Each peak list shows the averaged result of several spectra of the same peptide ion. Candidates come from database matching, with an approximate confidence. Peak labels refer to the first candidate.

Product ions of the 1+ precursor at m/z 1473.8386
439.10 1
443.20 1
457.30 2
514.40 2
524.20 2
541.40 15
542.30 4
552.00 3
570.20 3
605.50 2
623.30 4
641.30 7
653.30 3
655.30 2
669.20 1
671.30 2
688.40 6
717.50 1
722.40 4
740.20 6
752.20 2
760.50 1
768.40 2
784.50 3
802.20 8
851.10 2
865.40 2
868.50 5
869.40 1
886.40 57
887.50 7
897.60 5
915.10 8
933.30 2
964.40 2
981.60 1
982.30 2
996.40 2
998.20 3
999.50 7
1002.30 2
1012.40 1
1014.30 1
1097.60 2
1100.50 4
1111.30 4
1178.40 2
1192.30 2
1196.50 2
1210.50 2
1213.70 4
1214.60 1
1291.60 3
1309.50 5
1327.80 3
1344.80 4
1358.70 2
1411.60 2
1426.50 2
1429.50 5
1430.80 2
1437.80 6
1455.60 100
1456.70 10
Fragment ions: 541.40: y5 | 886.40: y8 +PTF | 915.10: b8-H2O | 1455.60: precursor-H2O | 542.30: y5 iso1 | 887.50: y8 iso1
Candidate peptides:
1. EMLTLPTFPVVVK (99%)
PTMs: none | Elemental formula: C70H116N14O18S | Source protein: Synapsin-2 (Syn2, Q63537) | Location: 258-270 | Taxon: Rattus norvegicus | Stretches of unproven order: E1-L5, P6-F8, P9-K13

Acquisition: The biological source of the sample is Rattus norvegicus. Ion dissociation was performed by CID. Low-resolution MS/MS; allow 0.5 m/z on fragment masses.